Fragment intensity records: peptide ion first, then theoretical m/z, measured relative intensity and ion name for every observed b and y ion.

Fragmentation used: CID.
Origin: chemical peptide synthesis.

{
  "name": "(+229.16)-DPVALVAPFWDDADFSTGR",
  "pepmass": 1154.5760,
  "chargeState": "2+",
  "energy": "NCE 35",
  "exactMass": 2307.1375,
  "peak_list": [[345.197, 240, "b1"], [420.220, 20, "y4"], [442.250, 80, "b2"], [492.207, 20, "y9(2+)"], [541.318, 270, "b3"], [567.289, 620, "y5"], [585.247, 20, "y10(2+)"], [612.355, 470, "b4"], [682.315, 40, "y6"], [707.307, 30, "y12(2+)"], [725.440, 800, "b5"], [742.826, 30, "y13(2+)"], [753.353, 430, "y7"], [792.360, 20, "y14(2+)"], [824.508, 860, "b6"], [848.902, 30, "y15(2+)"], [868.380, 380, "y8"], [884.420, 130, "y16(2+)"], [895.545, 930, "b7"], [933.955, 30, "y17(2+)"], [982.481, 30, "y18(2+)"], [983.406, 60, "y9"], [992.598, 50, "b8"], [1139.666, 60, "b9"], [1169.486, 70, "y10"], [1316.554, 60, "y11"], [1325.745, 40, "b10"], [1413.607, 1000, "y12"], [1440.772, 210, "b11"], [1484.644, 730, "y13"], [1555.799, 250, "b12"], [1583.713, 320, "y14"], [1626.837, 30, "b13"], [1696.797, 110, "y15"], [1741.864, 230, "b14"], [1767.834, 140, "y16"], [1866.902, 30, "y17"], [1888.932, 30, "b15"], [1963.955, 370, "y18"]]
}

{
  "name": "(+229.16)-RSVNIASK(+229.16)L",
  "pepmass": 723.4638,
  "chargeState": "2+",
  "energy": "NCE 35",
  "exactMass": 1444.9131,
  "peak_list": [[386.271, 120, "b1"], [473.303, 40, "b2"], [479.288, 40, "b7(2+)"], [487.316, 70, "y7(2+)"], [489.360, 80, "y2"], [572.372, 100, "b3"], [576.392, 180, "y3"], [647.429, 190, "y4"], [657.917, 1000, "b8(2+)"], [686.415, 170, "b4"], [760.513, 80, "y5"], [799.499, 60, "b5"], [870.536, 100, "b6"], [874.556, 90, "y6"], [957.568, 60, "b7"], [973.624, 110, "y7"], [1060.656, 350, "y8"]]
}

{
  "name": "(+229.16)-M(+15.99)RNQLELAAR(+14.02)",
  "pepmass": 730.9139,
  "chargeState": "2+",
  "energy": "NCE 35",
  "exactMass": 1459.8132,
  "peak_list": [[260.172, 20, "y2"], [287.171, 10, "y5(2+)"], [331.209, 30, "y3"], [377.206, 20, "b1"], [407.743, 10, "y7(2+)"], [444.293, 1000, "y4"], [509.271, 40, "b6(2+)"], [533.307, 190, "b2"], [542.815, 140, "y9(2+)"], [565.813, 130, "b7(2+)"], [573.336, 70, "y5"], [601.332, 260, "b8(2+)"], [636.850, 340, "b9(2+)"], [647.350, 100, "b3"], [686.420, 400, "y6"], [775.408, 30, "b4"], [814.478, 140, "y7"], [888.492, 30, "b5"], [928.521, 340, "y8"], [1017.535, 520, "b6"], [1084.622, 40, "y9"], [1130.619, 40, "b7"], [1201.656, 50, "b8"], [1272.693, 460, "b9"]]
}

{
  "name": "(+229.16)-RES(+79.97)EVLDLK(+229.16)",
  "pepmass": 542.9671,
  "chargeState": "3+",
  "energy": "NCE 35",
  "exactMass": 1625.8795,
  "peak_list": [[188.642, 20, "y1(2+)"], [193.639, 20, "b1(2+)"], [245.184, 30, "y2(2+)"], [258.161, 30, "b2(2+)"], [341.660, 90, "b3(2+)"], [359.239, 20, "y4(2+)"], [376.276, 550, "y1"], [386.271, 60, "b1"], [406.181, 70, "b4(2+)"], [408.773, 20, "y5(2+)"], [455.715, 850, "b5(2+)"], [473.295, 190, "y6(2+)"], [489.360, 830, "y2"], [512.257, 850, "b6(2+)"], [515.314, 290, "b2"], [556.794, 10, "y7(2+)"], [569.771, 1000, "b7(2+)"], [604.387, 690, "y3"], [621.315, 40, "y8(2+)"], [626.313, 340, "b8(2+)"], [682.312, 10, "b3"], [717.471, 620, "y4"], [811.355, 10, "b4"], [816.539, 140, "y5"], [910.423, 70, "b5"], [945.582, 60, "y6"]]
}

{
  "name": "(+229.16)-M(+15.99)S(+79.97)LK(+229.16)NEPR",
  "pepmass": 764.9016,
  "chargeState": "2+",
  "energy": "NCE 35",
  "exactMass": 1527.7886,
  "peak_list": [[272.172, 1000, "y2"], [377.206, 220, "b1"], [401.214, 70, "y3"], [436.761, 60, "y5(2+)"], [493.303, 50, "y6(2+)"], [507.777, 20, "b4(2+)"], [515.257, 200, "y4"], [544.204, 140, "b2"], [564.798, 50, "b5(2+)"], [576.802, 220, "y7(2+)"], [629.319, 120, "b6(2+)"], [657.288, 110, "b3"], [677.846, 260, "b7(2+)"], [872.515, 180, "y5"], [985.599, 480, "y6"], [1014.546, 130, "b4"], [1128.589, 140, "b5"], [1152.598, 130, "y7"], [1257.631, 880, "b6"], [1354.684, 60, "b7"]]
}

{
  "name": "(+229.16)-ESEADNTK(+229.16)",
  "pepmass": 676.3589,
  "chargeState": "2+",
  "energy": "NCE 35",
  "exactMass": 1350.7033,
  "peak_list": [[353.700, 10, "y4(2+)"], [359.213, 250, "b1"], [376.276, 110, "y1"], [389.219, 20, "y5(2+)"], [446.245, 40, "b2"], [477.323, 90, "y2"], [575.287, 220, "b3"], [591.366, 940, "y3"], [646.325, 150, "b4"], [706.393, 130, "y4"], [761.352, 1000, "b5"], [777.430, 300, "y5"], [875.394, 90, "b6"], [906.473, 90, "y6"], [976.442, 100, "b7"], [993.505, 240, "y7"]]
}

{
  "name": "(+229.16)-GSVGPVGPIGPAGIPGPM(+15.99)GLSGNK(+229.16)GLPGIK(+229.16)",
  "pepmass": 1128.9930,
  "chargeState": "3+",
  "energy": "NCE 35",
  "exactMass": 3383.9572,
  "peak_list": [[376.276, 57, "y1"], [473.292, 57, "b3"], [530.314, 57, "b4"], [643.434, 343, "y4"], [671.435, 29, "y9(2+)"], [714.951, 57, "y10(2+)"], [726.435, 229, "b6"], [783.456, 171, "b7"], [800.003, 29, "y12(2+)"], [813.540, 57, "y6"], [950.558, 57, "y15(2+)"], [993.593, 314, "b9"], [999.085, 1000, "y16(2+)"], [1050.615, 200, "b10"], [1055.627, 57, "y17(2+)"], [1084.137, 143, "y18(2+)"], [1168.182, 114, "y20(2+)"], [1170.797, 29, "y7"], [1196.693, 143, "y21(2+)"], [1218.704, 86, "b12"], [1275.726, 171, "b13"], [1286.720, 29, "b24(2+)"], [1301.761, 114, "y23(2+)"], [1315.230, 57, "b25(2+)"], [1330.272, 114, "y24(2+)"], [1341.862, 57, "y9"], [1371.772, 400, "b26(2+)"], [1388.810, 886, "b14"], [1428.333, 57, "y26(2+)"], [1428.894, 143, "y10"], [1456.843, 86, "y27(2+)"], [1505.352, 143, "b29(2+)"], [1506.378, 29, "y28(2+)"], [1542.884, 29, "b16"], [1598.999, 29, "y12"], [1900.109, 29, "y15"], [1997.162, 229, "y16"]]
}

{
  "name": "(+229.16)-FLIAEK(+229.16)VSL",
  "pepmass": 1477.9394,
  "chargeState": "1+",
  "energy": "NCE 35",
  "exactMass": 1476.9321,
  "peak_list": [[490.323, 133, "b2"], [603.407, 233, "b3"], [674.444, 133, "b4"], [675.460, 433, "y4"], [803.486, 233, "b5"], [804.503, 500, "y5"], [875.540, 233, "y6"], [988.624, 100, "y7"], [1101.708, 133, "y8"], [1160.744, 1000, "b6"], [1259.813, 733, "b7"], [1346.845, 100, "b8"]]
}

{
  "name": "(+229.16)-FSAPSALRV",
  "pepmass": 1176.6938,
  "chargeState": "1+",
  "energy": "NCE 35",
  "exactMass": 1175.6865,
  "peak_list": [[377.239, 100, "b1"], [387.271, 10, "y3"], [458.309, 30, "y4"], [464.271, 260, "b2"], [535.308, 610, "b3"], [545.341, 10, "y5"], [632.361, 40, "b4"], [642.393, 220, "y6"], [713.430, 200, "y7"], [719.393, 210, "b5"], [790.430, 560, "b6"], [800.462, 100, "y8"], [903.514, 580, "b7"], [1059.615, 1000, "b8"]]
}

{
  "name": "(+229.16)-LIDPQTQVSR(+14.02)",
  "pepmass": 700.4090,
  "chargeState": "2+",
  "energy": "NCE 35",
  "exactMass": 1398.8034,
  "peak_list": [[343.254, 70, "b1"], [456.338, 60, "b2"], [571.365, 840, "b3"], [796.477, 20, "b5"], [829.453, 1000, "y7"], [897.524, 10, "b6"], [944.480, 80, "y8"], [1025.583, 10, "b7"], [1057.564, 80, "y9"], [1124.651, 20, "b8"], [1211.683, 30, "b9"]]
}

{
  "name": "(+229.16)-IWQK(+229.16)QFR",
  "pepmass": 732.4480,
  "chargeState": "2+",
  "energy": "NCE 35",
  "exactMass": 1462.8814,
  "peak_list": [[322.187, 50, "y2"], [343.254, 370, "b1"], [404.256, 10, "y4(2+)"], [450.246, 80, "y3"], [468.285, 30, "y5(2+)"], [507.829, 100, "b4(2+)"], [529.334, 170, "b2"], [561.325, 330, "y6(2+)"], [571.858, 310, "b5(2+)"], [645.392, 500, "b6(2+)"], [657.392, 140, "b3"], [807.504, 190, "y4"], [935.562, 220, "y5"], [1014.650, 90, "b4"], [1121.642, 1000, "y6"], [1142.709, 130, "b5"], [1289.777, 330, "b6"]]
}

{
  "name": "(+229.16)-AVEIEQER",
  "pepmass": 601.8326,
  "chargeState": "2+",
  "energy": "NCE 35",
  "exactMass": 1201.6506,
  "peak_list": [[175.119, 110, "y1"], [301.207, 290, "b1"], [304.162, 40, "y2"], [400.276, 250, "b2"], [432.220, 540, "y3"], [529.318, 820, "b3"], [561.263, 90, "y4"], [642.402, 550, "b4"], [674.347, 490, "y5"], [771.445, 1000, "b5"], [803.389, 260, "y6"], [899.504, 350, "b6"], [902.458, 430, "y7"], [1028.546, 530, "b7"]]
}

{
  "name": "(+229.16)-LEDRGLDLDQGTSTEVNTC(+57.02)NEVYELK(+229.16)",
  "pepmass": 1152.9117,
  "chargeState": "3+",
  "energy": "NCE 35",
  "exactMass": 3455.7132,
  "peak_list": [[343.254, 21, "b1"], [372.216, 31, "b4(2+)"], [376.276, 125, "y1"], [457.269, 31, "b6(2+)"], [472.297, 73, "b2"], [489.360, 198, "y2"], [505.292, 21, "y6(2+)"], [514.782, 542, "b7(2+)"], [571.324, 31, "b8(2+)"], [587.324, 260, "b3"], [618.402, 125, "y3"], [628.838, 1000, "b9(2+)"], [642.329, 21, "y8(2+)"], [692.853, 73, "y9(2+)"], [721.378, 31, "b11(2+)"], [743.425, 42, "b4"], [749.874, 21, "y10(2+)"], [771.902, 62, "b12(2+)"], [781.466, 448, "y4"], [799.408, 31, "y11(2+)"], [800.446, 31, "b5"], [815.418, 52, "b13(2+)"], [863.930, 31, "y12(2+)"], [865.942, 83, "b14(2+)"], [880.534, 271, "y5"], [913.530, 73, "b6"], [914.453, 42, "y13(2+)"], [930.463, 448, "b15(2+)"], [957.969, 21, "y14(2+)"], [979.997, 365, "b16(2+)"], [1008.493, 21, "y15(2+)"], [1009.577, 115, "y6"], [1028.557, 375, "b7"], [1037.019, 271, "b17(2+)"], [1087.542, 146, "b18(2+)"], [1101.033, 208, "y17(2+)"], [1123.620, 240, "y7"], [1141.641, 94, "b8"], [1158.547, 21, "y18(2+)"], [1215.089, 31, "y19(2+)"], [1224.579, 135, "b20(2+)"], [1256.668, 396, "b9"], [1272.602, 10, "y20(2+)"], [1283.650, 219, "y8"], [1289.100, 448, "b21(2+)"], [1329.144, 21, "y21(2+)"], [1338.635, 396, "b22(2+)"], [1357.655, 42, "y22(2+)"], [1384.727, 240, "b10"], [1420.166, 167, "b23(2+)"], [1435.706, 219, "y23(2+)"], [1441.748, 31, "b11"], [1484.688, 375, "b24(2+)"], [1493.219, 104, "y24(2+)"], [1498.741, 344, "y10"], [1541.230, 240, "b25(2+)"], [1542.796, 83, "b12"], [1557.740, 52, "y25(2+)"], [1597.809, 167, "y11"], [1629.828, 21, "b13"], [1726.852, 73, "y12"], [1730.876, 21, "b14"], [1827.900, 42, "y13"], [1859.918, 42, "b15"], [1914.932, 52, "y14"], [1958.987, 62, "b16"]]
}